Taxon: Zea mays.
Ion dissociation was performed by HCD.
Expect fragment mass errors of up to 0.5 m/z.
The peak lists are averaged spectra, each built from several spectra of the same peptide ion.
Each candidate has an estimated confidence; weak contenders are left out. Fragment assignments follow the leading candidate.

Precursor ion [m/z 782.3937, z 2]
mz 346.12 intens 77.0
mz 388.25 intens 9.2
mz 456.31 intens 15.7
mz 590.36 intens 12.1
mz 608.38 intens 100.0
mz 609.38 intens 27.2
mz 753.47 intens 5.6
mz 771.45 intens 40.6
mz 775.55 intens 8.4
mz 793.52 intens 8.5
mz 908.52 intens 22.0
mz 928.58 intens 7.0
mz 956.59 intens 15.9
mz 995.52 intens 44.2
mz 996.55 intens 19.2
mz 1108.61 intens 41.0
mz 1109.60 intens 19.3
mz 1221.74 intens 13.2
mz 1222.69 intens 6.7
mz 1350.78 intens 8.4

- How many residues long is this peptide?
  A total of 13 residues.

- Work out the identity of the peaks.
  608.38 -> y5 | 771.45 -> y6 | 908.52 -> y7 | 995.52 -> y8 | 1108.61 -> y9 | 1221.74 -> y10 | 1350.78 -> y11 | 456.31 -> b4 | 793.52 -> b7 | 956.59 -> b8 | 590.36 -> y5-18 | 753.47 -> y6-18 | 775.55 -> b7-18 | 388.25 -> b7-18^2 | 928.58 -> a8 | 609.38 -> y5 M+1 | 996.55 -> y8 M+1 | 1109.60 -> y9 M+1 | 1222.69 -> y10 M+1

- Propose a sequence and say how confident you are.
  VNEILSHYPSNYK
Confidence: 99%